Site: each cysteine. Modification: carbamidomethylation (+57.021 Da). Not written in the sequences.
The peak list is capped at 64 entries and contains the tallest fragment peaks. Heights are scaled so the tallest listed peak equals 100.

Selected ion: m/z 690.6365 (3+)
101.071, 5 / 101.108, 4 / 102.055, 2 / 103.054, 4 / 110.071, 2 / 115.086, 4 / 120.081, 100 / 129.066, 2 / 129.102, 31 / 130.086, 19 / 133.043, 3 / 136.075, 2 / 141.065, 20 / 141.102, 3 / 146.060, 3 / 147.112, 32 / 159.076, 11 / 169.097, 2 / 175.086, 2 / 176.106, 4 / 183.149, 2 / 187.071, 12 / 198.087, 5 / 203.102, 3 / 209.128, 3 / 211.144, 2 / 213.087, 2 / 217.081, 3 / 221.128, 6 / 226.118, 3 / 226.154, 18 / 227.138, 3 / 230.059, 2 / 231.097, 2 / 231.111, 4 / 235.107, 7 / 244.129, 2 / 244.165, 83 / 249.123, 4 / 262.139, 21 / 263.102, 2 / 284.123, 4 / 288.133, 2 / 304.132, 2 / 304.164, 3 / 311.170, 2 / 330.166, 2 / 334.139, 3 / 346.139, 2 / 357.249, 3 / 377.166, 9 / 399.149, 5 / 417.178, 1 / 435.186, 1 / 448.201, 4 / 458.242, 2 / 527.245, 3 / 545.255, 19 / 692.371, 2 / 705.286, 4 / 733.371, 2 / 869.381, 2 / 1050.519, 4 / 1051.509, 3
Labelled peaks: nothing assigned
Best hit: none found

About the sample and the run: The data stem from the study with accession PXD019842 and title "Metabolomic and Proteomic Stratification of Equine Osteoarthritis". The biological material was derived from Equus caballus. Experimental condition: material: synovial fluid; extract: ProteoMiner depleted. Proteolysis was carried out with trypsin. The peptides were measured on Q Exactive.